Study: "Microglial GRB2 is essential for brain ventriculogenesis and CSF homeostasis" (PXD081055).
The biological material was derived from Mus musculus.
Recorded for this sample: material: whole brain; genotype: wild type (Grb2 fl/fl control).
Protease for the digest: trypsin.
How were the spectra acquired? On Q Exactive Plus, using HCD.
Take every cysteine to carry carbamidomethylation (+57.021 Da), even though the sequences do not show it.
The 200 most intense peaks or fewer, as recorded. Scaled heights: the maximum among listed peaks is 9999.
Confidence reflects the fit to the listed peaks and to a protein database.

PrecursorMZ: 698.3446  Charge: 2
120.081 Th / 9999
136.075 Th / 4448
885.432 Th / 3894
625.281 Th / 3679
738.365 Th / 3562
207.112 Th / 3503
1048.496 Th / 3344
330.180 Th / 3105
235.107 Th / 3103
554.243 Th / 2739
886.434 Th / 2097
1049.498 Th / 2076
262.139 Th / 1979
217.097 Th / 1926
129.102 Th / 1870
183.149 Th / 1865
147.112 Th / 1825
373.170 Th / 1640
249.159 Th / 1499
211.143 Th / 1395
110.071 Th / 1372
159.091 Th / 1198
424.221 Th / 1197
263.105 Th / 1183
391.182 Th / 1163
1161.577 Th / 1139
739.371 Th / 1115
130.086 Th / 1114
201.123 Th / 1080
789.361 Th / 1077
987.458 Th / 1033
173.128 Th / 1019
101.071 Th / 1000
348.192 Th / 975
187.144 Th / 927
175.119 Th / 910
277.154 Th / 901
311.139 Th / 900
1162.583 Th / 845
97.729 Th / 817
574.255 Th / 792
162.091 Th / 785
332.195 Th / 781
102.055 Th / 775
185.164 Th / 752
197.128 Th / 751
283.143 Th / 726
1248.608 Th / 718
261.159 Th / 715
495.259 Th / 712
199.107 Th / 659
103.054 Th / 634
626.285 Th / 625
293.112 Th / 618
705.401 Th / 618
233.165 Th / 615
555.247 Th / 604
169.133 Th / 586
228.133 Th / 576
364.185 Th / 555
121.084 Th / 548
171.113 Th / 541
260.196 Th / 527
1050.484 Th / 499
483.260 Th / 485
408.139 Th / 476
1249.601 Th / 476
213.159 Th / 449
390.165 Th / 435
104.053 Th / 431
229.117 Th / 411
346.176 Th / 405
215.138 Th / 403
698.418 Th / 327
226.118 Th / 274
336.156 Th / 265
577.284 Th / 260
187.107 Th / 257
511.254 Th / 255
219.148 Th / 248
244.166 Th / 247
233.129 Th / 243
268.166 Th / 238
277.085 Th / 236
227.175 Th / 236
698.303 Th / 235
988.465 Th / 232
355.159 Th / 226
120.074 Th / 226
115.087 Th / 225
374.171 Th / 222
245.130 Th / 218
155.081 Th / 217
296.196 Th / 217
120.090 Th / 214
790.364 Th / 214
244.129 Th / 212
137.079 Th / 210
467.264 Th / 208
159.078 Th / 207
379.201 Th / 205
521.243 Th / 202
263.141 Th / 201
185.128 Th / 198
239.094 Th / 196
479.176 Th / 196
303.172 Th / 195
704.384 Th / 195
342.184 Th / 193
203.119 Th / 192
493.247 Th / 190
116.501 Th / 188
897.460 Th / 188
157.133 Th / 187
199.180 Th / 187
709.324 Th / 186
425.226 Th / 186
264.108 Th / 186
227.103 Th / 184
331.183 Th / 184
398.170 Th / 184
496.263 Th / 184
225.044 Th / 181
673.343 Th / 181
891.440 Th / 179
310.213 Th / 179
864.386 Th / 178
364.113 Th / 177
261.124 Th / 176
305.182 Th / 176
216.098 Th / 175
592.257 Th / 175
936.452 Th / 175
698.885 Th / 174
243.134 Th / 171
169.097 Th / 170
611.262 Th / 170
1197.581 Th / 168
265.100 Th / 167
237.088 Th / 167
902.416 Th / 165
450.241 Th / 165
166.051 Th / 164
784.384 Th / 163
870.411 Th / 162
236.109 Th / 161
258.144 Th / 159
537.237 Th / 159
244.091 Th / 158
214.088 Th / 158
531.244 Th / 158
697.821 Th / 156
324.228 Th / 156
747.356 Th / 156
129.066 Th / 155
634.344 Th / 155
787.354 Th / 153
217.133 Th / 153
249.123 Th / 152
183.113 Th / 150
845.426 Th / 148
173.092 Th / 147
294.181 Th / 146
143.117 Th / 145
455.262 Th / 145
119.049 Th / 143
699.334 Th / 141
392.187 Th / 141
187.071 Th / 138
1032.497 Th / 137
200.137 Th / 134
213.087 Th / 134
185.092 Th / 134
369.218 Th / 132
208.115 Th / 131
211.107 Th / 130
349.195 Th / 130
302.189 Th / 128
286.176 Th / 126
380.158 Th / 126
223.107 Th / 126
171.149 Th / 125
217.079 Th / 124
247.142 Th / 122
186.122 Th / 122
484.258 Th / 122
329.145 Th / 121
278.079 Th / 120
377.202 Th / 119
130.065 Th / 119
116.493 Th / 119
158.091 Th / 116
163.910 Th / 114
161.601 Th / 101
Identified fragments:
m/z 120.081: Imm-F
m/z 136.075: Imm-Y
m/z 885.432: y7
m/z 625.281: y5
m/z 738.365: y6
m/z 207.112: a2
m/z 1048.496: y8
m/z 330.180: b3-H2O
m/z 235.107: b2
m/z 554.243: y4
m/z 886.434: y7 M+1
m/z 1049.498: y8 M+1
m/z 262.139: y2
m/z 217.097: b2-H2O
m/z 129.102: y1-H2O
m/z 147.112: y1
m/z 373.170: y3-H2O
m/z 249.159: LY-CO internal
m/z 424.221: LYF internal
m/z 391.182: y3
m/z 1161.577: y9
m/z 739.371: y6 M+1
m/z 130.086: y1-NH3
m/z 201.123: SL internal
m/z 173.128: SL-CO internal
m/z 348.192: b3
m/z 277.154: LY internal
m/z 311.139: YF internal
m/z 1162.583: y9 M+1
m/z 332.195: FLA internal
m/z 102.055: Imm-E
m/z 283.143: YF-CO internal
m/z 1248.608: y10
m/z 261.159: FL internal
m/z 495.259: YFLA internal
m/z 626.285: y5 M+1
m/z 293.112: YE internal
m/z 233.165: FL-CO internal
m/z 555.247: y4 M+1
m/z 364.185: SLY internal
m/z 121.084: Imm-F M+1
m/z 483.260: a4
m/z 408.139: YED internal
m/z 1249.601: y10 M+1
m/z 346.176: SLY-H2O internal
m/z 511.254: b4
m/z 374.171: y3-H2O M+1
m/z 244.129: y2-H2O
m/z 137.079: Imm-Y M+1
m/z 263.141: y2 M+1
m/z 185.128: LA internal
m/z 479.176: AYED internal
m/z 493.247: b4-H2O
m/z 157.133: LA-CO internal
m/z 425.226: LYF internal M+1
m/z 331.183: b3-H2O M+1
m/z 496.263: YFLA internal M+1
m/z 236.109: b2 M+1
m/z 183.113: SL-H2O internal
m/z 392.187: y3 M+1
m/z 208.115: a2 M+1
m/z 349.195: b3 M+1
Ranked matches:
#1 FSLYFLAYEDK [0.99]
Mods: none | Molecular formula: C69H94N12O19 | Error: -0.8 ppm | Bonds covered: 10 of 10 | Protein: Lactoylglutathione lyase (Glo1, Q9CPU0) | Protein positions: 68-78 | Taxon: Mus musculus | Neutral mass: 1394.675 Da | Residues the ladder does not order: none